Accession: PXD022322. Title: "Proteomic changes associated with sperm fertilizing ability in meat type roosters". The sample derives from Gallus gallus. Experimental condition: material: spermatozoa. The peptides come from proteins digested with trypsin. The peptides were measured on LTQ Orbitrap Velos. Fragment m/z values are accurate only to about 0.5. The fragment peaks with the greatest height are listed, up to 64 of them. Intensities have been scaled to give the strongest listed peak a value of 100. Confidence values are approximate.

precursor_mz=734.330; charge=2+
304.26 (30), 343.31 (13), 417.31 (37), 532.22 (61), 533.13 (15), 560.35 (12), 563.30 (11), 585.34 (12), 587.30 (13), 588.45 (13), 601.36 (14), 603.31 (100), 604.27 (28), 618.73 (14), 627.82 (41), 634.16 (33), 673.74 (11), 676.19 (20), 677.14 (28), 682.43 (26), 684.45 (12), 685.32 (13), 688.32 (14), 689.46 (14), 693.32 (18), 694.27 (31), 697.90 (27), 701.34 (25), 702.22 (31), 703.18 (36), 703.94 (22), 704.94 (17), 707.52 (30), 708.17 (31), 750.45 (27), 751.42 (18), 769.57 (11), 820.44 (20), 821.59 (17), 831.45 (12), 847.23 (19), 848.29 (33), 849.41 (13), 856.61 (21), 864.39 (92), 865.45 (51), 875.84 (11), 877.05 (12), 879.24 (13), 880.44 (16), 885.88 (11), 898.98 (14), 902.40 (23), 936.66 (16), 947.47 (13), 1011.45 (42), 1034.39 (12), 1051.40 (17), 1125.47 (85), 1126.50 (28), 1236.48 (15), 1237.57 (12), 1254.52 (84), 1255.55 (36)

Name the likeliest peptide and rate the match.
NVENM[Oxidation]NFADIER
Probability correct: 99%

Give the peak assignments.
304.26 y2 | 417.31 y3 | 532.22 y4 | 533.13 y4 iso1 | 563.30 y9²⁺ | 585.34 y5-H2O | 587.30 b5-NH3 | 603.31 y5 | 604.27 b5 | 627.82 y10²⁺ | 701.34 b6-NH3 | 750.45 y6 | 848.29 b7-NH3 | 849.41 b7-NH3 iso1 | 864.39 y7 | 1011.45 y8 | 1034.39 b9-NH3 | 1051.40 b9 | 1125.47 y9 | 1126.50 y9 iso1 | 1254.52 y10 | 1255.55 y10 iso1

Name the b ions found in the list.
b5 and b9.

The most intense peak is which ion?
m/z 603.31 corresponds to y5, i.e. the last 5 residues (ADIER), charge 1+.

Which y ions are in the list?
y2, y3, y4, y5, y6, y7, y8, y9 and y10.